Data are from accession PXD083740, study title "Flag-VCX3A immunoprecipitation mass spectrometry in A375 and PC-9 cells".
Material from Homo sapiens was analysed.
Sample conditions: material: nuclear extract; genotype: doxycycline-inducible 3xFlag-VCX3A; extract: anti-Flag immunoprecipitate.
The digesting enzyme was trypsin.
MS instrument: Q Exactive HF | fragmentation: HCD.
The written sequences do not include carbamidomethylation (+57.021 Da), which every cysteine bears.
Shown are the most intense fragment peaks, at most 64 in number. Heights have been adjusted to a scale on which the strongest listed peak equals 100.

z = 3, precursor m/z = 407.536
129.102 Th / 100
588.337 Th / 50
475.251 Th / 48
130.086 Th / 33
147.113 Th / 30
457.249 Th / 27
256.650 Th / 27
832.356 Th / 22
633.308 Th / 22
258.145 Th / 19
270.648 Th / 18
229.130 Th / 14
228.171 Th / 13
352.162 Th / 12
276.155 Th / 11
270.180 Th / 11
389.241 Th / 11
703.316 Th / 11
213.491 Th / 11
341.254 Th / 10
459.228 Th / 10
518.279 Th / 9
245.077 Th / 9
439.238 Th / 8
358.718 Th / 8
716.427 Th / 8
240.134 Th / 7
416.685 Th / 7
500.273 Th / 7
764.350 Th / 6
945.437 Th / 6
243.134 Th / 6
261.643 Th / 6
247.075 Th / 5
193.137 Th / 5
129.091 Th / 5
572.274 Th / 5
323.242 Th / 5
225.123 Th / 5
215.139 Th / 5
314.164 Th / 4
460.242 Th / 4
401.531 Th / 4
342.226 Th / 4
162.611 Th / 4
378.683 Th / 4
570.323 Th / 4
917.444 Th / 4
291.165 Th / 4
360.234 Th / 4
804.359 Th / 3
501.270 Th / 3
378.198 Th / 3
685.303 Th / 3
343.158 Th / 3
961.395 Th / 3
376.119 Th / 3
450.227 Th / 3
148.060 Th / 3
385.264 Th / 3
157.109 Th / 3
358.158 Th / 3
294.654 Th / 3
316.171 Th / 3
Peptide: RKGDMDELEK
Confidence in the match: 99%
Other candidates: none found
Modifications: none
Formula: C49H85N15O19S
Monoisotopic mass: 1219.5867 Da
Intensity explained: 54%
Bonds covered: 7 of 9
Protein match: Structural maintenance of chromosomes protein 1A (SMC1A, Q14683)
Location: 329-338
Species: Homo sapiens
Measured neutral mass: 1219.586 Da
Order taken from the database: R1-G3
Annotated peaks: {"y1": 147.113, "y2": 276.155, "y3": 389.241, "y4": 518.279, "y5": 633.308, "y6": 764.350, "b3": 342.226, "b4": 457.249, "b4^2+": 229.130, "b5^2+": 294.654, "b6": 703.316, "b6^2+": 352.162, "b7": 832.356, "b7^2+": 416.685, "b8": 945.437, "y1-18": 129.102, "y1-17": 130.086, "y2-18": 258.145, "y4-18": 500.273, "b3-18^2+": 162.611, "b4-18": 439.238, "b6-18": 685.303, "b6-18^2+": 343.158, "a8": 917.444, "prec-18^3+": 401.531, "int DEL": 358.158, "int MDE": 376.119}
Probably co-isolated: VKLPSGSK, charge 2, m/z 408.25; its peaks: b2 228.171, y3 291.165, b3 341.254, y4 378.198, y5 475.251, y6 588.337, y7 716.427